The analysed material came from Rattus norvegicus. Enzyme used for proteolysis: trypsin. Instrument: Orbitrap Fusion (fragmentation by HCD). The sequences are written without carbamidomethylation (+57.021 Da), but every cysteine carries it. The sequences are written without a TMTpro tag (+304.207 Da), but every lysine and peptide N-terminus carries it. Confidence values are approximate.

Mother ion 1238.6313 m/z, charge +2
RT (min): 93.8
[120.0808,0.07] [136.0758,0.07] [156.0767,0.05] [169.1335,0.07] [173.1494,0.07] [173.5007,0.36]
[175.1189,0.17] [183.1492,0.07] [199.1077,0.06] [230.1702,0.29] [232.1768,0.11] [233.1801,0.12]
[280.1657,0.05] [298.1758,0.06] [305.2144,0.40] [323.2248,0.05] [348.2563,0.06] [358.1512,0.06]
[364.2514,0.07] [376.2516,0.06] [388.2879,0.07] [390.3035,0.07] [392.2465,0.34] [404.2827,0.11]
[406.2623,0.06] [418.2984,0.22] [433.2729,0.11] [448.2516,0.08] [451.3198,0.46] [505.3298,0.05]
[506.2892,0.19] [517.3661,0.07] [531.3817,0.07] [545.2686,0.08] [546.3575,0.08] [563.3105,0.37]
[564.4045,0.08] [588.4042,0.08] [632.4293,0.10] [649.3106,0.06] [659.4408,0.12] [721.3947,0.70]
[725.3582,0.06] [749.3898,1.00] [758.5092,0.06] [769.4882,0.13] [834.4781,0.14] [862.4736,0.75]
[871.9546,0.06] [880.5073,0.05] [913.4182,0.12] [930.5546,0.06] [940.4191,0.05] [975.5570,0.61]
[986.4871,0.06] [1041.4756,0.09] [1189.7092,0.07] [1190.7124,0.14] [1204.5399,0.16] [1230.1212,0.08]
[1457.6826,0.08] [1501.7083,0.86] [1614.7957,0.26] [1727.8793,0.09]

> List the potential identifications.
SNGWILPTVYQGMYNATTR
Confidence: firm, 99%

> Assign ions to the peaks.
136.0758,Imm-Y
175.1189,y1
199.1077,PT internal
280.1657,PTV-H2O internal
298.1758,PTV internal
305.2144,intact tag
358.1512,NGW internal
364.2514,a1
392.2465,b1
448.2516,y4
506.2892,b2
545.2686,y5-NH3
563.3105,b3
721.3947,a4
725.3582,y6
749.3898,b4
834.4781,a5
862.4736,b5
913.4182,y8
975.5570,b6
1041.4756,y9
1204.5399,y10
1230.1212,precursor-NH3^2+
1501.7083,y13
1614.7957,y14
1727.8793,y15

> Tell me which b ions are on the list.
b1, b2, b3, b4, b5 and b6.